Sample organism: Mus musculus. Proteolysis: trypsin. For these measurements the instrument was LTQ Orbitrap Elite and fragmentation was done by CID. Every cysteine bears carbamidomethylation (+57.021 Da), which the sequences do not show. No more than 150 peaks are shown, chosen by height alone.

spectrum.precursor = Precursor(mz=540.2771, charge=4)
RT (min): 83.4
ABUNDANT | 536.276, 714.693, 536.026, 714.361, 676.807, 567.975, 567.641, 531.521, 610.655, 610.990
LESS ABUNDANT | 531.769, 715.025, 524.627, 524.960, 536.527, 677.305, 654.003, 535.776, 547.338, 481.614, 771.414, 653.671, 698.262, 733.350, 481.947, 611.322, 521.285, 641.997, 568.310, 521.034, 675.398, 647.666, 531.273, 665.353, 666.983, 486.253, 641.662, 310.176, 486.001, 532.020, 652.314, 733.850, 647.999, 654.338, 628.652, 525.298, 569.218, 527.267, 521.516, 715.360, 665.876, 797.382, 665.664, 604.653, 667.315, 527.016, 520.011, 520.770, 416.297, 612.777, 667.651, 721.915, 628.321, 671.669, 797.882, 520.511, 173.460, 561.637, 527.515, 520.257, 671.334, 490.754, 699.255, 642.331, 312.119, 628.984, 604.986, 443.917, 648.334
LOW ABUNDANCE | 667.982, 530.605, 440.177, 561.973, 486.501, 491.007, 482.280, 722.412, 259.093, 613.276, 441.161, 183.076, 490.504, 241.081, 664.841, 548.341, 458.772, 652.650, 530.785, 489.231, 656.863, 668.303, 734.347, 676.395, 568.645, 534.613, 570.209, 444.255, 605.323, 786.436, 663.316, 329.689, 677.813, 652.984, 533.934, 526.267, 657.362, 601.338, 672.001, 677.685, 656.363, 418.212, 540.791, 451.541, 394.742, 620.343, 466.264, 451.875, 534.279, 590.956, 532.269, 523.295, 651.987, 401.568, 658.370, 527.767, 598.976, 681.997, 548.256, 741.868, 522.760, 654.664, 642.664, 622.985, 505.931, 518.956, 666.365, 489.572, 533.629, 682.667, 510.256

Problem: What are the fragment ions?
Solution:
y3+ +LRK	416.297
y4+ +M	547.338
y5+ +Q	675.398
y6++ +L	394.742
y7++ +Q	458.772
y8++ +E	523.295
y10+++ +QR	443.917
y11++ +L	721.915
y11+++	481.614
y12++ +E	786.436
y12+++	524.627
y13+++ +E	567.641
y14+++ +E	610.655
y15+++ +E	653.671
y15++++	490.504
b16+++	671.334
y5-NH3++	329.689
y10-H2O++	656.363
y10-NH3++	656.863
b2-NH3+	183.076
b3-NH3+	312.119
b4-H2O+	440.177
b4-NH3+	441.161
b5-H2O+	569.218
b5-NH3+	570.209
b6-H2O+	698.262
b9-H2O++	548.256
b10-H2O++	612.777
b11-H2O++	676.807
b12-H2O++	733.350
b13-H2O++	797.382
parent-H2O++++	535.776
parent-NH3++++	536.026
internal EE-H2O	241.081
internal EE	259.093
y10+++ M+1	444.255
y11+++ M+1	481.947
y11+++ M+2	482.280
y15++++ M+1	490.754
y15++++ M+2	491.007
y12+++ M+1	524.960
y12+++ M+2	525.298
parent-NH3++++ M+1	536.276
parent-NH3++++ M+2	536.527
y4+ M+1	548.341
y13+++ M+1	567.975
y13+++ M+2	568.310
y13+++ M+3	568.645
y14+++ M+1	610.990
y14+++ M+2	611.322
b10-H2O++ M+1	613.276
y15+++ M+1	654.003
y15+++ M+2	654.338
y10-NH3++ M+1	657.362
b16+++ M+1	671.669
b16+++ M+2	672.001
y5+ M+1	676.395
b11-H2O++ M+1	677.305
y11++ M+1	722.412
b12-H2O++ M+1	733.850
b12-H2O++ M+2	734.347
b13-H2O++ M+1	797.882

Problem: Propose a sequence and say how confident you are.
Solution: QAEEEELQREQLQMLRK
How sure: confident, 99%
Could also be: none